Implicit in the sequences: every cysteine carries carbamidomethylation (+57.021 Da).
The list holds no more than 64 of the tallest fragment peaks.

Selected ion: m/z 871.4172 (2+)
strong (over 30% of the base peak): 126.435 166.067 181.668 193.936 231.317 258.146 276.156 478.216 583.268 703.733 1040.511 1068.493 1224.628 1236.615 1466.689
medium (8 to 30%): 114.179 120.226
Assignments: 258.146 = y_2-H2O, 276.156 = y_2, 478.216 = y_4, 583.268 = b_11++, 1040.511 = a_10, 1068.493 = b_10, 1224.628 = y_11, 1466.689 = b_14
Assignment: SETEAPREPAPVSDEK, probability 90%
Mods: none | Chemical formula: C72H116N20O30 | Theoretical neutral mass: 1740.8166 Da | Cleavages seen: 5 of 15 | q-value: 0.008 | From protein: Aldehyde dehydrogenase (Rv0147, P96824) | Residues: 29-44 | Taxon: Mycobacterium tuberculosis | Observed mass: 1740.820 Da | Order taken from the database: S1-A5, P6-A10, S13-D14, E15-K16

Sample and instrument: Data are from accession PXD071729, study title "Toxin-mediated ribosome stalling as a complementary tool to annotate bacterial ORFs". Material from Mycobacterium tuberculosis H37Rv was analysed. The peptides result from digestion with trypsin. Which instrument? Orbitrap Eclipse.